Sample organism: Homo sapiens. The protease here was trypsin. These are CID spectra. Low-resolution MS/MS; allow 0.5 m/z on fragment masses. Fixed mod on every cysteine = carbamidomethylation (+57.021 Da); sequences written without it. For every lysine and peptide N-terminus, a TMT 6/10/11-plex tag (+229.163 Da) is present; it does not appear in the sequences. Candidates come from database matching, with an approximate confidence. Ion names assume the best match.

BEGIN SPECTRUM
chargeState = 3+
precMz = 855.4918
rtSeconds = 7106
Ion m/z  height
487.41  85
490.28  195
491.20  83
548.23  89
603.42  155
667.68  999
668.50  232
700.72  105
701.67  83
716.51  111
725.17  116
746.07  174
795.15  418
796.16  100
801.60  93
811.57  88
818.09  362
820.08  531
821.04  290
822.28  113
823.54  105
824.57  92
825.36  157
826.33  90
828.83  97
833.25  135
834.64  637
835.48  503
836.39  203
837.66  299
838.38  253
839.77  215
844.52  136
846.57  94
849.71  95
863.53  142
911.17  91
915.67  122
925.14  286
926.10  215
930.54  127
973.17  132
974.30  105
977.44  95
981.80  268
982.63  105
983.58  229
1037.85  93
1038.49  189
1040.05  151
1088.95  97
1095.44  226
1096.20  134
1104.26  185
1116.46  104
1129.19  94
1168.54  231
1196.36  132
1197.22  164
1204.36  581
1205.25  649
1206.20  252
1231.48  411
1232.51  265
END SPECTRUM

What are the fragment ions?
y2 +NK	490.28
y3 +I	603.42
y4 +L	716.51
y5 +F	863.53
y7 2+ +KI	667.68
y8 2+ +D	725.17
y10 2+ +GE	818.09
b2 +EQ	487.41
b6	930.54
b8 +GE	1116.46
b9 +D	1231.48
b10 2+ +K	795.15
b12 2+ +IF	925.14
b13 2+ +L	981.80
y5-NH3	846.57
p-H2O 3+	849.71
y2 iso1	491.20
b9 iso1	1232.51

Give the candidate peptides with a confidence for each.
EQISNEGEDKIFLINK - 99%

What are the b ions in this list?
b2, b6, b8, b9, b10, b12 and b13.

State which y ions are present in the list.
y2, y3, y4, y5, y7, y8 and y10.